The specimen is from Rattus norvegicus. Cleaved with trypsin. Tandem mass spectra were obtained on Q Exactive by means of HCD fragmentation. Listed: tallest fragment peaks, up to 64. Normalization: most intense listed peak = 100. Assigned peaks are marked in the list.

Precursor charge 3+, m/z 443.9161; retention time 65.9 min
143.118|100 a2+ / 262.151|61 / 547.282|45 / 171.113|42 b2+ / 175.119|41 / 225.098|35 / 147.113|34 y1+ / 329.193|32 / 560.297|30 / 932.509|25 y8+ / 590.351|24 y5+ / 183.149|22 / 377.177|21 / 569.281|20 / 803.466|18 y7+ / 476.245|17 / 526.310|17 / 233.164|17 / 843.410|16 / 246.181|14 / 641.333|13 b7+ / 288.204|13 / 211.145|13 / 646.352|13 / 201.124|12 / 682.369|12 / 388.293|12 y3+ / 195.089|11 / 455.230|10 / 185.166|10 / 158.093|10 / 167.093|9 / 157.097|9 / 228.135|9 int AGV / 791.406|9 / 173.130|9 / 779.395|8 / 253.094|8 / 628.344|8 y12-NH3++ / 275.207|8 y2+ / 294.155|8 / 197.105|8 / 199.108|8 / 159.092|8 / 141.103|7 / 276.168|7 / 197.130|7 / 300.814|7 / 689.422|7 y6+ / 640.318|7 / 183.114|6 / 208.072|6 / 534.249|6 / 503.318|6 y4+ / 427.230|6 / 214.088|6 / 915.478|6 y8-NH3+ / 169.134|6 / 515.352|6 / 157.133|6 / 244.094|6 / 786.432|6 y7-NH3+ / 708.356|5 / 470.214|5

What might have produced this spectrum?
* GLAGVENVSDLKK	almost certain, 99%

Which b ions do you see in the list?
b2 and b7.

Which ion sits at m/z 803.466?
m/z 803.466: y7+, the last 7 residues (NVSDLKK), charge 1+.

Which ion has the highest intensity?
The m/z 143.118 peak is a2+, meaning the first 2 residues (GL), charge 1+, minus CO.